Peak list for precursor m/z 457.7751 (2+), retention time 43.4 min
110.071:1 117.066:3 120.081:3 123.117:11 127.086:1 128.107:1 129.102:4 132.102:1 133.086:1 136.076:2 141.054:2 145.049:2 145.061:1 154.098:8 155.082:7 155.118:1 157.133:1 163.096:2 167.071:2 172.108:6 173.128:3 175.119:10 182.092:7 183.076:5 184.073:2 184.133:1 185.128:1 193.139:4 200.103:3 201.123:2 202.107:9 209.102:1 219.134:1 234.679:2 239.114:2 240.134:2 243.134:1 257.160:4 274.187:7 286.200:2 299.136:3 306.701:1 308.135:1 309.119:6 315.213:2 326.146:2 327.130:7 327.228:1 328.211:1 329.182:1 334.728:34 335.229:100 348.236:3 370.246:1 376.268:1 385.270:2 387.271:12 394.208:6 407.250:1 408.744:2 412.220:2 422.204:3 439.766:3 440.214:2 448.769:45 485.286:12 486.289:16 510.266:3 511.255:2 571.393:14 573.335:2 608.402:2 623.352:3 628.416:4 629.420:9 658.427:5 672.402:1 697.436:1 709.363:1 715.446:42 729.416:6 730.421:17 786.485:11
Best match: QAGSIAIVR (99%)
Mass error: +1.2 ppm
Explained intensity: 37%
Protein's organism: Homo sapiens
Observed mass: 913.536 Da
Fragment matches: 172.108 -> a2; 175.119 -> y1; 182.092 -> b2-H2O; 183.076 -> b2-NH3; 200.103 -> b2; 239.114 -> b3-H2O; 257.160 -> y2-NH3; 274.187 -> y2; 286.200 -> y5++; 326.146 -> b4-H2O; 327.130 -> b4-NH3; 329.182 -> internal AGSI; 370.246 -> y3-NH3; 387.271 -> y3; 440.214 -> b5-NH3; 448.769 -> prec-H2O++; 510.266 -> b6-H2O; 511.255 -> b6-NH3; 571.393 -> y5; 623.352 -> b7-H2O; 658.427 -> y6; 697.436 -> y7-H2O; 715.446 -> y7; 786.485 -> y8

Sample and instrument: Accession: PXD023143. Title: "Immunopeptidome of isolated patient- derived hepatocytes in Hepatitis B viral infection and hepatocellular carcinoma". Material from Homo sapiens was analysed. Conditions of this sample: extract: HLA-I bound peptides (immunoprecipitation). No protease step here; the peptides were measured undigested. Recorded with HCD fragmentation (instrument: Orbitrap Fusion Lumos).